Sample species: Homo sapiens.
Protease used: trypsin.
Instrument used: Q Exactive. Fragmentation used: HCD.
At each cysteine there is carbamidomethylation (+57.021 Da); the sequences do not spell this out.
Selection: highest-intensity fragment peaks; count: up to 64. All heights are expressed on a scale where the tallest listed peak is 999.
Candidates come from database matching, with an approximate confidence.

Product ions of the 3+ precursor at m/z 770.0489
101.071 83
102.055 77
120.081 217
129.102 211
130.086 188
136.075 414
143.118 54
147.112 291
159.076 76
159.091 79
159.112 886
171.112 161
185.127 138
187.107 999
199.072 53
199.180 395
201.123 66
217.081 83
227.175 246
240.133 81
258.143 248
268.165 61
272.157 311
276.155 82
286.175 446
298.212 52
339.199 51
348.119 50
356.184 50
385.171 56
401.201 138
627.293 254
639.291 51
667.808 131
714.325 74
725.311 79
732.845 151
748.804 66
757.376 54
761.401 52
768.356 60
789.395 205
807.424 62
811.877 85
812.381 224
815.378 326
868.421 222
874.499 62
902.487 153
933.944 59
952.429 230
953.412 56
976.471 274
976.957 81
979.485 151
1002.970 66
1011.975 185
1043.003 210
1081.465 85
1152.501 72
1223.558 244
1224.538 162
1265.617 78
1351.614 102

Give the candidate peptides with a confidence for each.
1) SVVASELSALQAAEHTSPEESR[Label:13C(6)15N(4)]: almost certain

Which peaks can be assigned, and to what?
101.071: immonium Q
102.055: immonium E
143.118: VA-CO internal
159.076: AS internal
159.112: a2
171.112: VA internal
185.127: y1
187.107: b2
199.072: SE-H2O internal
201.123: LS internal
217.081: SE internal
240.133: VAS-H2O internal
258.143: VAS internal
268.165: b3-H2O
272.157: y2
286.175: b3
339.199: b4-H2O
401.201: y3
627.293: y5
667.808: y12-NH3++
714.325: y6
732.845: y13++
768.356: y14++
789.395: b16-NH3++
811.877: y15++
815.378: y7
868.421: y16++
952.429: y8
976.471: y18++
1002.970: y19-H2O++
1011.975: y19++
1081.465: y9
1152.501: y10
1223.558: y11
1351.614: y12

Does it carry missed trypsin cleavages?
No.